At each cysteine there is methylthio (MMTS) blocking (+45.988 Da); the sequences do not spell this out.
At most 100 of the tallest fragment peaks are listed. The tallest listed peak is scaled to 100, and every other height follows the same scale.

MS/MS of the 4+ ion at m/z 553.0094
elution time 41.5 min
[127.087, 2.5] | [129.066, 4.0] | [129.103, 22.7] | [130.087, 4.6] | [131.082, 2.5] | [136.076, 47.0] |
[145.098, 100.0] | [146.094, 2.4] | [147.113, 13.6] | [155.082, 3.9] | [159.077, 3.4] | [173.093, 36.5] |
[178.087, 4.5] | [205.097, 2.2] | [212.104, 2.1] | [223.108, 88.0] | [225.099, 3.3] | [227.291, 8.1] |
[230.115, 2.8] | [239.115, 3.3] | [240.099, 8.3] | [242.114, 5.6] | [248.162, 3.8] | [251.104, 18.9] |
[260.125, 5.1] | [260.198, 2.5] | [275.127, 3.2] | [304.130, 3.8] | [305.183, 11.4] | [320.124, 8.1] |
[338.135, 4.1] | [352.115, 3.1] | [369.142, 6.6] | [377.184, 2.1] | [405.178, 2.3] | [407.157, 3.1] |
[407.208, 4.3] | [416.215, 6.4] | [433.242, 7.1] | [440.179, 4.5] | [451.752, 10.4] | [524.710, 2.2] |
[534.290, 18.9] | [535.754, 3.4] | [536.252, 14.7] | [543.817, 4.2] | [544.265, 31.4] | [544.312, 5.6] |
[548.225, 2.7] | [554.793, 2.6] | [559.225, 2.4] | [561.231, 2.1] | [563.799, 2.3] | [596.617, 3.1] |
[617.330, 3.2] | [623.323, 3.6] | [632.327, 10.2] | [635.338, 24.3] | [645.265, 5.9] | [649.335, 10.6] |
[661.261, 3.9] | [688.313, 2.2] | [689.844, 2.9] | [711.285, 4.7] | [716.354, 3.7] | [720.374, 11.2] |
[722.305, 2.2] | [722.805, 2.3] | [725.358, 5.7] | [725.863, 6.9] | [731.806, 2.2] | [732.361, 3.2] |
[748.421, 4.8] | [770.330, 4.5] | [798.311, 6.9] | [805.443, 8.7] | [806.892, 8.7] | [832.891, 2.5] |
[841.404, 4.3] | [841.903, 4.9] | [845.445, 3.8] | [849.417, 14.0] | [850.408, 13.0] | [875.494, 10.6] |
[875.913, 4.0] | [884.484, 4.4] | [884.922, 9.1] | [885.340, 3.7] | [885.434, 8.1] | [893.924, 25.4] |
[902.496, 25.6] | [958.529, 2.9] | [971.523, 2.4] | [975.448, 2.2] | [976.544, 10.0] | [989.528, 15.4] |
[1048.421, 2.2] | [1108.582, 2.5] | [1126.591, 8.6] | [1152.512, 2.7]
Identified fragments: 145.098 = a2; 223.108 = SY-CO internal; 136.076 = imm. Y; 173.093 = b2; 902.496 = y9; 893.924 = y17(2+); 635.338 = y6; 129.103 = y1-H2O; 251.104 = SY internal; 534.290 = y5; 989.528 = y10; 147.113 = y1; 850.408 = y16(2+); 305.183 = y3; 451.752 = y9(2+); 632.327 = y12(2+); 884.922 = y17-H2O(2+); 805.443 = y8; 806.892 = y15(2+); 1126.591 = y11; 320.124 = SYS-H2O internal; 433.242 = y4; 725.863 = y14(2+) iso1; 416.215 = y4-NH3; 645.265 = b12-H2O(2+); 725.358 = y14(2+); 242.114 = b3-H2O; 260.125 = b3; 841.903 = y16-H2O(2+) iso1; 748.421 = y7; 130.087 = y1-NH3; 884.484 = y9-H2O; 841.404 = y16-H2O(2+); 338.135 = SYS internal; 155.082 = b2-H2O; 248.162 = y2; 716.354 = y14-H2O(2+); 623.323 = y12-H2O(2+); 159.077 = AS internal; 225.099 = HS internal; 617.330 = y6-H2O; 275.127 = HH internal; 689.844 = y13(2+); 230.115 = TQ internal; 554.793 = y11-H2O(2+); 131.082 = AS-CO internal; 1108.582 = y11-H2O; 971.523 = y10-H2O; 563.799 = y11(2+); 405.178 = b4-H2O; 722.805 = b14-H2O(2+) iso1; 688.313 = b20(3+); 975.448 = y18(2+); 722.305 = b14-H2O(2+); 212.104 = TQ-H2O internal
Top hit: TASYSSYADHHSPGLTTQGTK (99%)
Modifications: none; Formula: C94H141N27O35; Calculated monoisotopic mass: 2208.0083 Da; Precursor mass error: +0.1 ppm; Explained intensity: 72%; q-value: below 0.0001

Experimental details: Sample from Arabidopsis thaliana. The digesting enzyme was trypsin. Instrument: Orbitrap Exploris 480 (fragmentation by HCD).